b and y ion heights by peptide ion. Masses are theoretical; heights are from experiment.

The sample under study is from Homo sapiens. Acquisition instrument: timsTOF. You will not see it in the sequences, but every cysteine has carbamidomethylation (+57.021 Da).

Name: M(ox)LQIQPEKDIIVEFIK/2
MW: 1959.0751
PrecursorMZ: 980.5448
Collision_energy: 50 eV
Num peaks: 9
389.185 56 b3
407.265 54 y3
502.269 58 b4
536.308 65 y4
630.328 30 b5
635.376 81 y5
748.460 42 y6
1099.545 65 b9
1330.762 100 y11

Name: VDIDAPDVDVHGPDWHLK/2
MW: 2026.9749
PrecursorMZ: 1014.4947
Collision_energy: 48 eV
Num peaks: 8
215.103 100 b2
443.214 77 b4
514.251 96 b5
583.335 68 y4
795.415 80 y6
852.436 37 y7
989.495 72 y8
1039.494 20 b10

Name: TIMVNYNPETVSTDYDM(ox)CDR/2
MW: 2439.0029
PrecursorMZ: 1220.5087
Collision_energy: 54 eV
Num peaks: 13
346.180 47 b3
445.248 58 b4
559.291 88 b5
712.239 100 y5
722.354 73 b6
836.397 37 b7
875.302 87 y6
1062.492 64 b9
1163.540 41 b10
1178.409 76 y9
1378.525 21 y11
1507.568 10 y12
1604.620 25 y13

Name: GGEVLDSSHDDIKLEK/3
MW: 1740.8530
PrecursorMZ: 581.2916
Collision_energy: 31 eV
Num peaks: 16
244.093 40 b3
343.161 54 b4
456.245 10 b5
499.269 37 y8 2+
517.334 43 y4
571.272 29 b6
586.301 30 y10 2+
630.419 31 y5
643.815 80 y11 2+
700.357 100 y12 2+
745.445 25 y6
749.891 51 y13 2+
814.412 50 y14 2+
860.472 17 y7
997.531 27 y8
1084.563 45 y9

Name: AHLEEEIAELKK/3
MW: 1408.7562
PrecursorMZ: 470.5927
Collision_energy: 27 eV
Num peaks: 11
275.208 22 y2
388.292 42 y3
451.230 88 b4
517.334 50 y4
580.273 100 b5
588.372 88 y5
701.456 26 y6
709.315 62 b6
822.399 18 b7
893.436 62 b8
1135.563 52 b10

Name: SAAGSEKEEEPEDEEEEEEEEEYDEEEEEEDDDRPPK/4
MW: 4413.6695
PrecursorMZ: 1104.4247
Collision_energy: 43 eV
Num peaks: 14
341.218 56 y3
503.210 58 b6
622.768 57 b12 2+
873.845 75 b16 2+
938.366 100 b17 2+
1002.887 53 b18 2+
1018.432 72 b10
1067.409 98 b19 2+
1076.919 87 y17 2+
1100.485 51 y9
1141.441 88 y18 2+
1196.451 90 b21 2+
1335.005 73 y21 2+
1400.018 77 b24 2+

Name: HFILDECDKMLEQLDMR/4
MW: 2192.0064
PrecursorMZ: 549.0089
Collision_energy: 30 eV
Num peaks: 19
285.135 35 b2
306.159 97 y2
313.668 53 b5 2+
398.219 29 b3
421.186 43 y3
511.303 37 b4
534.270 40 y4
626.330 100 b5
639.813 57 y10 2+
645.286 7 b10 2+
662.329 48 y5
701.828 40 b11 2+
755.372 42 b6
766.350 36 b12 2+
791.372 32 y6
915.403 26 b7
1030.430 25 b8
1158.525 31 b9
1163.591 25 y9

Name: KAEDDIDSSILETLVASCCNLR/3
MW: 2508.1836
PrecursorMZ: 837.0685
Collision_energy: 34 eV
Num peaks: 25
288.203 35 y2
402.246 53 y3
440.692 29 y7 2+
537.751 93 b10 2+
562.277 88 y4
594.293 34 b11 2+
597.292 59 y10 2+
658.814 50 b12 2+
672.320 18 b6
709.338 74 b13 2+
722.307 40 y5
765.880 36 b14 2+
787.347 14 b7
809.339 100 y6
815.415 52 b15 2+
874.379 50 b8
880.376 36 y7
894.449 36 b17 2+
961.411 34 b9
979.445 35 y8
1074.495 58 b10
1092.529 26 y9
1187.579 43 b11
1193.577 26 y10
1435.703 7 y12

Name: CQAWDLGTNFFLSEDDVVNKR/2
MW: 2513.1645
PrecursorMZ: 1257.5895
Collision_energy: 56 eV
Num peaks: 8
360.134 82 b3
417.257 100 y3
546.213 78 b4
661.240 92 b5
774.324 27 b6
831.345 29 b7
845.448 53 y7
1061.522 54 y9

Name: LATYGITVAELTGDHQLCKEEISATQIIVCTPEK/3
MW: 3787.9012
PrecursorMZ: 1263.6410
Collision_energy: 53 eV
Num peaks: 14
474.256 41 y4
506.261 66 b5
634.286 57 y5
720.393 100 b7
733.355 57 y6
846.439 11 y7
890.498 18 b9
1101.049 76 b20 2+
1222.112 50 b22 2+
1265.628 81 b23 2+
1278.625 11 y22 2+
1346.698 29 y12
1405.721 25 b14
1485.731 49 y26 2+

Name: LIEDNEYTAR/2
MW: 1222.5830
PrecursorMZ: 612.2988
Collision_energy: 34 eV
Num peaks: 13
175.119 15 y1
227.175 21 b2
347.204 19 y3
356.218 18 b3
471.245 21 b4
510.267 29 y4
585.288 14 b5
639.310 11 y5
714.330 15 b6
753.353 16 y6
868.380 60 y7
997.422 100 y8
1110.506 15 y9

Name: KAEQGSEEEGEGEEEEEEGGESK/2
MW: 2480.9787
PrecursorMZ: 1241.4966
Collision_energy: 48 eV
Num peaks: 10
329.182 70 b3
477.230 38 y5
514.262 100 b5
606.273 47 y6
730.337 23 b7
859.379 74 b8
1122.443 33 y10
1174.486 40 b11
1437.550 8 y13
1618.635 57 b15